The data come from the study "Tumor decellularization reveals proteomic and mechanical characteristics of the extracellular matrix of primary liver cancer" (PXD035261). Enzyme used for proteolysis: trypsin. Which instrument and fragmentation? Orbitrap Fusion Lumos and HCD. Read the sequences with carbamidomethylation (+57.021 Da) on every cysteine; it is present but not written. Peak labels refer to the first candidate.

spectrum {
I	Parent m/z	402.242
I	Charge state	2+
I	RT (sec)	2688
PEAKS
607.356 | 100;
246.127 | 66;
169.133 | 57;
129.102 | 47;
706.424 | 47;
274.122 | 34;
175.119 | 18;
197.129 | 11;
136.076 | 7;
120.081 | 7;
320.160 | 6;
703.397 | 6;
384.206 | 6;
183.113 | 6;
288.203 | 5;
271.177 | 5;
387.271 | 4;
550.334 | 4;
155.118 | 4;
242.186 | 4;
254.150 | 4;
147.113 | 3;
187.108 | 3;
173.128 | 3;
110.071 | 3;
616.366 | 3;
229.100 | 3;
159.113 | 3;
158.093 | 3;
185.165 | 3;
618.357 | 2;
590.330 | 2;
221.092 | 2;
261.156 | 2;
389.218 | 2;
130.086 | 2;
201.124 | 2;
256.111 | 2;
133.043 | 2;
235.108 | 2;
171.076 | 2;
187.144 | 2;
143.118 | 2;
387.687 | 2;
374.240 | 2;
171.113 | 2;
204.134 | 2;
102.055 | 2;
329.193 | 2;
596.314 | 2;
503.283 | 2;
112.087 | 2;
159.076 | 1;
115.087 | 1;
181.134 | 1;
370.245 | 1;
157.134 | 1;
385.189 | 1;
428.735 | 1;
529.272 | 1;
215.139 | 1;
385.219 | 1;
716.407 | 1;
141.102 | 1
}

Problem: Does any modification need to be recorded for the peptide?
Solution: No.

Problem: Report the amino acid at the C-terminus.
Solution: R, arginine.

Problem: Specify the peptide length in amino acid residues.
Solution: It contains 7 residues.

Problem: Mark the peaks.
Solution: 175.12: y1 +R; 288.20: y2 +L; 387.27: y3 +V; 550.33: y4 +Y; 607.36: y5 +G; 706.42: y6 +V; 197.13: b2 +PV; 254.15: b3 +G; 158.09: y1-NH3; 271.18: y2-NH3; 370.25: y3-NH3; 590.33: y5-NH3; 169.13: a2; 221.09: internal-GY; 320.16: internal-VGY; 112.09: imm(R-NH3); 136.08: imm(Y)

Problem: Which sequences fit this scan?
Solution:
  PVGYVLR, probability 99%